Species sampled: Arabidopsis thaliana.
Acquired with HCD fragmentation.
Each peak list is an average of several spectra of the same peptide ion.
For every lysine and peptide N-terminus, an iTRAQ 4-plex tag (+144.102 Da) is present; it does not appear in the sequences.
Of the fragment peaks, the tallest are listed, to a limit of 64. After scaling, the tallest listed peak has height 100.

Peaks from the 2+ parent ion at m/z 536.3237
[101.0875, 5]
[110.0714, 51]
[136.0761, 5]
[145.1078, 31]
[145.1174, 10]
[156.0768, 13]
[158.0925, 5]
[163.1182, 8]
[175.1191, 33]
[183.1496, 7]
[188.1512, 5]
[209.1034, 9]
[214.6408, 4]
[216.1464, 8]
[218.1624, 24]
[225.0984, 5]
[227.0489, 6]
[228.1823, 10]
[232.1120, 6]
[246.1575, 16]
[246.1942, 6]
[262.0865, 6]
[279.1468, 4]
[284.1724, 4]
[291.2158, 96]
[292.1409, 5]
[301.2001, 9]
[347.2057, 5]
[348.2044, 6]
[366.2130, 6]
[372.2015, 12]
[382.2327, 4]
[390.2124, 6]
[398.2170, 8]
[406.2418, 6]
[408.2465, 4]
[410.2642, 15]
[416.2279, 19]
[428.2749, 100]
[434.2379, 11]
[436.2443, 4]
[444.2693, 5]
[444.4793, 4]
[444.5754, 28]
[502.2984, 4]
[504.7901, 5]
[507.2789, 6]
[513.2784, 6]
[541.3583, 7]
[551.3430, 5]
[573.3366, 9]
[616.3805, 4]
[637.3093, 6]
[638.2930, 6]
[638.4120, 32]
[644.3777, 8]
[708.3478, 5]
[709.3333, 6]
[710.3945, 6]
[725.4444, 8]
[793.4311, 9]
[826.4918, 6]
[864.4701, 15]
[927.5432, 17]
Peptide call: TTSPIHK [99%]
PTMs: only the fixed ones | Formula: C42[13C]6H82N12[15N]2O13 | Matched intensity: 56%
Explained peaks:
* 291.2158 = y1
* 428.2749 = y2
* 541.3583 = y3
* 638.4120 = y4
* 725.4444 = y5
* 826.4918 = y6
* 246.1575 = b1
* 347.2057 = b2
* 434.2379 = b3
* 644.3777 = b5
* 410.2642 = y2-H2O
* 416.2279 = b3-H2O
* 513.2784 = b4-H2O
* 218.1624 = a1
* 406.2418 = a3
* 616.3805 = a5
* 348.2044 = int(PIH)
* 110.0714 = H immonium
* 145.1078 = intact tag